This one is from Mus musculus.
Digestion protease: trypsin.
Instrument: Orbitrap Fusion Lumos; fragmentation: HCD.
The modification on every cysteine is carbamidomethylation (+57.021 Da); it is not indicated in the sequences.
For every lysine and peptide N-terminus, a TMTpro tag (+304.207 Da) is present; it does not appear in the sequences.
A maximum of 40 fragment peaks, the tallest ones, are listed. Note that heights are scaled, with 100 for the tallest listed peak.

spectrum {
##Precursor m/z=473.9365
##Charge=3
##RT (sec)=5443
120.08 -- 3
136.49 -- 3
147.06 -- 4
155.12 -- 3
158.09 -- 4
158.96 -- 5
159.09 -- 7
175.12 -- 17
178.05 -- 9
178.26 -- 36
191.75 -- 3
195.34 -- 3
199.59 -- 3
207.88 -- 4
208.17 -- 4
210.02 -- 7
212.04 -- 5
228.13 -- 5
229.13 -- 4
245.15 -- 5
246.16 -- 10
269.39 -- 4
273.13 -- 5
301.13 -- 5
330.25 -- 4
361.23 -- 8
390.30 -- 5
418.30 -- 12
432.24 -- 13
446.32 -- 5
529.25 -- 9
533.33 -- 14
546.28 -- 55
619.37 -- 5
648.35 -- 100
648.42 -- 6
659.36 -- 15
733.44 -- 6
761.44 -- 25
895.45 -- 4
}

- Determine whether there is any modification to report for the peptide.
  No.

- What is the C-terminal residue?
  Arginine (R)

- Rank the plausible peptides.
  LDDLINWAR, probability 99%

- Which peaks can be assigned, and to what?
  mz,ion
158.09,y1-NH3
159.09,W immonium
175.12,y1
228.13,int. IN
229.13,y2-NH3
246.16,y2
273.13,int. NW-CO
301.13,int. NW
390.30,a1
418.30,b1
432.24,y3
529.25,y4-NH3
533.33,b2
546.28,y4
648.35,b3
659.36,y5
733.44,a4
761.44,b4

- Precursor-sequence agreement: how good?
  m/z calculated: 473.9354. Resulting error: +2.4 ppm.